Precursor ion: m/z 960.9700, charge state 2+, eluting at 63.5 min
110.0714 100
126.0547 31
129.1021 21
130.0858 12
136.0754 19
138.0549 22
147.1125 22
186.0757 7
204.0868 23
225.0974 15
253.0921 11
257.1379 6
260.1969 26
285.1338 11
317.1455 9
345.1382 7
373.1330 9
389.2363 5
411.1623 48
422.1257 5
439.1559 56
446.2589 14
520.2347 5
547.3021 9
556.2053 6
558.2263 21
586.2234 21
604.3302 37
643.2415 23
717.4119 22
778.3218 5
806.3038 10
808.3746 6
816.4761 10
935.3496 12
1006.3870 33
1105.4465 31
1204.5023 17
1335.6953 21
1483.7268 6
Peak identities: 110.0714 imm(H), 129.1021 y1-H2O, 130.0858 y1-NH3, 136.0754 imm(Y), 147.1125 y1, 225.0974 DH-CO internal, 253.0921 DH internal, 257.1379 HF-CO internal, 260.1969 y2, 285.1338 HF internal, 345.1382 GTGE internal, 389.2363 y3, 411.1623 a4, 439.1559 b4, 446.2589 y4, 547.3021 y5, 558.2263 a5, 586.2234 b5, 604.3302 y6, 643.2415 b6, 717.4119 y7, 806.3038 b7, 816.4761 y8, 935.3496 b8, 1006.3870 b9, 1105.4465 b10, 1335.6953 y13
Putative peptide: DADHFGYEAVVLGTGELK (0.99)
Theoretical neutral mass: 1919.9265 Da
Precursor mass error: -0.6 ppm
Bond coverage: 14 of 17
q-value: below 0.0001
Protein: Large ribosomal subunit protein uL3 (rplC, A0AA87NT12)
Measured neutral mass: 1919.925 Da

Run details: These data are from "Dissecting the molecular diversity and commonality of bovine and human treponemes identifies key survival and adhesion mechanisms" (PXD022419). Recorded for this sample: material: cell pellet. Protein cleavage by trypsin. The measurements were made on Q Exactive.